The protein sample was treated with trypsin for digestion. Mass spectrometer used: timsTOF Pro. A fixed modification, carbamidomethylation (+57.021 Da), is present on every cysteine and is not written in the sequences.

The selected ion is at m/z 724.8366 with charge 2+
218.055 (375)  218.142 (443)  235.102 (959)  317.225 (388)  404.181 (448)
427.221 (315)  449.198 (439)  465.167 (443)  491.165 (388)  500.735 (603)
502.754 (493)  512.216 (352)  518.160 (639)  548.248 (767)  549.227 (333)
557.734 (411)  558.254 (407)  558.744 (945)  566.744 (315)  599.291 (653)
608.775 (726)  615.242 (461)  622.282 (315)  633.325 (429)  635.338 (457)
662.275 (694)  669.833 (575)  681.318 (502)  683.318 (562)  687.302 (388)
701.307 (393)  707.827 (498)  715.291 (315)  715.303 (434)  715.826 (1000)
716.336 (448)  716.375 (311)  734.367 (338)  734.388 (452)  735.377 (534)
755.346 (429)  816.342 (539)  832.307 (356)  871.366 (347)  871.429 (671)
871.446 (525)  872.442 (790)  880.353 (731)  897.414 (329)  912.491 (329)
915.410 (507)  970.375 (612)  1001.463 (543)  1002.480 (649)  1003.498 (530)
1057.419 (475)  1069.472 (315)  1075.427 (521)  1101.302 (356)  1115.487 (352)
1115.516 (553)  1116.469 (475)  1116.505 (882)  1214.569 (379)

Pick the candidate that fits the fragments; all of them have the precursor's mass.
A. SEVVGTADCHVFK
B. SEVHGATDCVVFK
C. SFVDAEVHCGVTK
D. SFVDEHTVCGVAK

(D)

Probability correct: 0.99
Assignments: b2 at 235.102, y3 at 317.225, y8-H2O++ at 427.221, b4 at 449.198, y9++ at 500.735, b10-H2O++ at 557.734, y10++ at 558.254, b10++ at 566.744, y11-NH3++ at 599.291, y6 at 633.325, y12++ at 681.318, a6 at 687.302, b6 at 715.303, prec-H2O++ at 715.826, prec-NH3++ at 716.336, y7-H2O at 716.375, y7 at 734.388, b7 at 816.342, y8 at 871.446, b8-H2O at 897.414, b8 at 915.410, b9-H2O at 1057.419, b9 at 1075.427, y10 at 1115.516, y11 at 1214.569